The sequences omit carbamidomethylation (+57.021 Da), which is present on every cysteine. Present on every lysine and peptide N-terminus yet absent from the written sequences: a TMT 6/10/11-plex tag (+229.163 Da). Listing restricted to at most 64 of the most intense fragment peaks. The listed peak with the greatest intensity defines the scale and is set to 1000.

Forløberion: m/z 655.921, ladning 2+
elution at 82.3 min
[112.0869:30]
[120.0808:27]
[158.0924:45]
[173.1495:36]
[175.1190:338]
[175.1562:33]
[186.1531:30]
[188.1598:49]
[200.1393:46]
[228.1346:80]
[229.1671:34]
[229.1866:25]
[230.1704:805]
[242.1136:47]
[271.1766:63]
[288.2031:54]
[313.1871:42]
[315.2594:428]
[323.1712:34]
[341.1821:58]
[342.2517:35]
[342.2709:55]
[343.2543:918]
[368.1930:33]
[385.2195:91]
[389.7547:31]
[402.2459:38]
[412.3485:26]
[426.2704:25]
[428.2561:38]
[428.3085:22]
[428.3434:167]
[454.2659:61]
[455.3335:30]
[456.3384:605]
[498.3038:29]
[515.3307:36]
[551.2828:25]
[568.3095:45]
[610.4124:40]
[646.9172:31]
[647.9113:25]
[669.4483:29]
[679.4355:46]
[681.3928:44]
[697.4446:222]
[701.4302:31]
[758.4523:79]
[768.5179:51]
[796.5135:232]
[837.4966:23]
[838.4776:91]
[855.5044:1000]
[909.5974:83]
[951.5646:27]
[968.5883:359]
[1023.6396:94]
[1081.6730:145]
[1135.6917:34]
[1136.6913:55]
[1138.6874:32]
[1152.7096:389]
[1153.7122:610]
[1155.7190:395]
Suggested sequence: LLPGSVLNLR 0.99
Calculated monoisotopic mass: 1309.8285 Da
Explained intensity: 74%
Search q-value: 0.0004
Source protein: Nitrogen assimilation regulatory protein (Synpcc7942_1527, Q31N12)
Residues: 73-82
Taxon: Synechococcus elongatus
Order not fixed by the main ion series: none
Fragment ions:
| m/z | ion |
|---|---|
| 112.0869 | immonium R-NH3 |
| 158.0924 | y1-NH3 |
| 175.1190 | y1 |
| 200.1393 | int LN-CO |
| 228.1346 | int LN |
| 230.1704 | cleaved tag |
| 242.1136 | int PGS |
| 271.1766 | y2-NH3 |
| 288.2031 | y2 |
| 315.2594 | a1 |
| 341.1821 | int PGSV |
| 343.2543 | b1 |
| 385.2195 | y3-NH3 |
| 402.2459 | y3 |
| 428.2561 | y8++ |
| 428.3434 | a2 |
| 454.2659 | int PGSVL |
| 456.3384 | b2 |
| 498.3038 | y4-NH3 |
| 515.3307 | y4 |
| 568.3095 | int PGSVLN |
| 610.4124 | b4 |
| 646.9172 | precursor-H2O++ |
| 669.4483 | a5 |
| 679.4355 | b5-H2O |
| 697.4446 | b5 |
| 701.4302 | y6 |
| 758.4523 | y7 |
| 768.5179 | a6 |
| 796.5135 | b6 |
| 837.4966 | y8-H2O |
| 838.4776 | y8-NH3 |
| 855.5044 | y8 |
| 909.5974 | b7 |
| 951.5646 | y9-NH3 |
| 968.5883 | y9 |
| 1023.6396 | b8 |

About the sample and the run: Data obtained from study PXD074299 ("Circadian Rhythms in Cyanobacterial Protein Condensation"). The sample originates from Synechococcus elongatus PCC 7942 = FACHB-805. The peptides result from digestion with trypsin. Precursors were fragmented using HCD; instrument: Orbitrap Fusion Lumos.